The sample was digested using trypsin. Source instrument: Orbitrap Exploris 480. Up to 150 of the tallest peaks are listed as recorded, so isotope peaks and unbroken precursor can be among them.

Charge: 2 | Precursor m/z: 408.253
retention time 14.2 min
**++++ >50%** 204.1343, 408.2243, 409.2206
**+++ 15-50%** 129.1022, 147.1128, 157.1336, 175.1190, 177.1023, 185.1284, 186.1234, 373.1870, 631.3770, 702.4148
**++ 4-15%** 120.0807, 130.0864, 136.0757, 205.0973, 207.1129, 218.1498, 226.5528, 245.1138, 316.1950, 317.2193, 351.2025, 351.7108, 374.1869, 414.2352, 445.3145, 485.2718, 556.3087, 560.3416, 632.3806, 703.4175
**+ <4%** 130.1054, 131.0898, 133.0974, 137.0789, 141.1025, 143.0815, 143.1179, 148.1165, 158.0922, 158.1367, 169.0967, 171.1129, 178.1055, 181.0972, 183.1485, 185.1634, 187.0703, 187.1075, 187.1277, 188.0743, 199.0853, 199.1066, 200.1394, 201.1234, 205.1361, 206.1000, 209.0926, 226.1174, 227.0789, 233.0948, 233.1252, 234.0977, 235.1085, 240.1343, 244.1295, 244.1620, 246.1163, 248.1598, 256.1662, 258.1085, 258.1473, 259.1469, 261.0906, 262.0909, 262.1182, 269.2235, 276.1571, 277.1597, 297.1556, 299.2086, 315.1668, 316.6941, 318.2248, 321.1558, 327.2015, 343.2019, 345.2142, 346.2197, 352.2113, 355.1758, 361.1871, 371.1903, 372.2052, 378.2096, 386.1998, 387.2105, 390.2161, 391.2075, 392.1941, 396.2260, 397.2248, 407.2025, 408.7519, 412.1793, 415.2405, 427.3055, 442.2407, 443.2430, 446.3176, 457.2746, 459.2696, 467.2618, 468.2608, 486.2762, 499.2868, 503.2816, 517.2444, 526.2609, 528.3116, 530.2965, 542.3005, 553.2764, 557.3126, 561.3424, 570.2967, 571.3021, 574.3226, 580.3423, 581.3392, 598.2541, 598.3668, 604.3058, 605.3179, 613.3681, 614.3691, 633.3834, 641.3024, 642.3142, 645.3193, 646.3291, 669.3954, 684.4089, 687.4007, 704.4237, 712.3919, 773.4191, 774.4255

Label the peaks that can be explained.
- y(1)-H2O, 129.1022
- y(1)-NH3, 130.0864
- y(1)-H2O M+1, 130.1054
- y(1)-NH3 M+1, 131.0898
- y(1), 147.1128
- y(1) M+1, 148.1165
- a(2), 157.1336
- a(2) M+1, 158.1367
- b(2), 185.1284
- y(2)-H2O, 200.1394
- y(2)-NH3, 201.1234
- y(2), 218.1498
- b(3), 256.1662
- int. AAD, 258.1085
- y(3)-H2O, 299.2086
- int. ADK, 315.1668
- y(6) 2+, 316.1950
- y(6) 2+ M+1, 316.6941
- y(3), 317.2193
- y(3) M+1, 318.2248
- y(7)-NH3 2+, 343.2019
- y(7) 2+, 351.7108
- y(7) 2+ M+1, 352.2113
- b(4), 371.1903
- int. ADKV, 414.2352
- int. ADKV M+1, 415.2405
- y(4)-H2O, 427.3055
- y(4), 445.3145
- y(4) M+1, 446.3176
- b(5), 499.2868
- y(5), 560.3416
- y(5) M+1, 561.3424
- b(6)-H2O, 580.3423
- y(6)-H2O, 613.3681
- y(6)-H2O M+1, 614.3691
- y(6), 631.3770
- y(6) M+1, 632.3806
- y(6) M+2, 633.3834
- b(7), 669.3954
- y(7)-H2O, 684.4089
- y(7), 702.4148
- y(7) M+1, 703.4175
- y(7) M+2, 704.4237

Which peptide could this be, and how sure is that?
LAADKVAK
Match confidence: 99%

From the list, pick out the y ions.
y1, y2, y3, y4, y5, y6 and y7.